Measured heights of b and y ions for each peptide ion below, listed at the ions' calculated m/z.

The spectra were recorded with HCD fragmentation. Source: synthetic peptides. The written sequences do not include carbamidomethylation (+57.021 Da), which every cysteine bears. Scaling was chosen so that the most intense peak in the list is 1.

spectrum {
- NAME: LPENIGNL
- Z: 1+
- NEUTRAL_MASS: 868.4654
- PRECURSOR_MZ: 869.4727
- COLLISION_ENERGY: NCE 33
peak_mz & Rel. Int. & Annotation \\
211.144 & 0.17 & b2 \\
340.187 & 0.13 & b3 \\
454.230 & 1.00 & b4 \\
567.314 & 0.35 & b5 \\
756.389 & 0.28 & y7 \\
}

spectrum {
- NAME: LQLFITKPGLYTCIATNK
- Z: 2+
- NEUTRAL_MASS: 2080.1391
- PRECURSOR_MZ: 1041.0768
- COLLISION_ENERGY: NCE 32
peak_mz & Rel. Int. & Annotation \\
147.113 & 0.08 & y1 \\
242.150 & 0.68 & b2 \\
261.156 & 0.23 & y2 \\
355.234 & 0.51 & b3 \\
362.203 & 0.16 & y3 \\
433.241 & 0.13 & y4 \\
502.302 & 0.27 & b4 \\
546.325 & 0.05 & y5 \\
615.386 & 0.07 & b5 \\
706.355 & 0.05 & y6 \\
716.434 & 0.03 & b6 \\
807.403 & 0.09 & y7 \\
863.963 & 0.05 & y15^2+ \\
920.505 & 0.10 & y16^2+ \\
970.466 & 0.07 & y8 \\
1140.572 & 0.05 & y10 \\
1237.625 & 1.00 & y11 \\
1365.719 & 0.20 & y12 \\
1466.767 & 0.26 & y13 \\
1535.829 & 0.03 & b13 \\
1579.851 & 0.12 & y14 \\
1648.913 & 0.04 & b14 \\
1726.920 & 0.05 & y15 \\
1840.004 & 0.05 & y16 \\
}

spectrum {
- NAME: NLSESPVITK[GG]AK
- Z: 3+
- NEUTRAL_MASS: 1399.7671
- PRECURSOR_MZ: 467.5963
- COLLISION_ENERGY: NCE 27
peak_mz & Rel. Int. & Annotation \\
147.113 & 0.14 & y1 \\
218.150 & 0.11 & y2 \\
228.134 & 0.20 & b2 \\
281.171 & 0.04 & y4^2+ \\
337.713 & 0.10 & y5^2+ \\
435.774 & 0.29 & y7^2+ \\
444.209 & 0.03 & b4 \\
460.288 & 0.27 & y3 \\
479.290 & 0.14 & y8^2+ \\
531.241 & 0.22 & b5 \\
561.336 & 1.00 & y4 \\
587.327 & 0.07 & y10^2+ \\
628.294 & 0.12 & b6 \\
643.869 & 0.03 & y11^2+ \\
674.420 & 0.93 & y5 \\
727.362 & 0.17 & b7 \\
773.488 & 0.09 & y6 \\
870.541 & 0.21 & y7 \\
957.573 & 0.09 & y8 \\
}

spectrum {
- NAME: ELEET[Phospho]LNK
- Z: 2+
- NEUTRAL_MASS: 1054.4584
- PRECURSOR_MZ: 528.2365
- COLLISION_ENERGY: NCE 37
peak_mz & Rel. Int. & Annotation \\
147.113 & 0.54 & y1 \\
243.134 & 0.26 & b2 \\
261.156 & 1.00 & y2 \\
374.240 & 0.31 & y3 \\
795.317 & 0.26 & b6 \\
813.339 & 0.06 & y6 \\
}

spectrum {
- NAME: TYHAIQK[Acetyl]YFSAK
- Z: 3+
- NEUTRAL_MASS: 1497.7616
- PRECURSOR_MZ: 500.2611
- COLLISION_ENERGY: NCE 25
peak_mz & Rel. Int. & Annotation \\
147.113 & 0.12 & y1 \\
218.150 & 0.07 & y2 \\
226.629 & 0.03 & y4^2+ \\
265.118 & 0.02 & b2 \\
305.182 & 0.27 & y3 \\
308.160 & 0.10 & y5^2+ \\
357.682 & 0.07 & b6^2+ \\
393.213 & 0.11 & y6^2+ \\
402.177 & 0.11 & b3 \\
442.735 & 0.45 & b7^2+ \\
452.250 & 0.72 & y4 \\
457.243 & 0.14 & y7^2+ \\
473.214 & 0.25 & b4 \\
524.267 & 0.08 & b8^2+ \\
586.298 & 0.24 & b5 \\
615.314 & 1.00 & y5 \\
617.833 & 0.11 & y10^2+ \\
699.364 & 0.08 & y11^2+ \\
714.357 & 0.30 & b6 \\
785.419 & 0.58 & y6 \\
884.462 & 0.20 & b7 \\
913.478 & 0.06 & y7 \\
1047.526 & 0.06 & b8 \\
}

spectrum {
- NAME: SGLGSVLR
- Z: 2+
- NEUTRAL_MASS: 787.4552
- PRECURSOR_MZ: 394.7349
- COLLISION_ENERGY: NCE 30
peak_mz & Rel. Int. & Annotation \\
145.061 & 0.07 & b2 \\
175.119 & 0.07 & y1 \\
258.145 & 0.03 & b3 \\
288.203 & 0.04 & y2 \\
315.166 & 0.01 & b4 \\
322.708 & 0.02 & y6^2+ \\
387.271 & 0.05 & y3 \\
474.303 & 0.15 & y4 \\
531.325 & 1.00 & y5 \\
644.409 & 0.13 & y6 \\
701.430 & 0.08 & y7 \\
}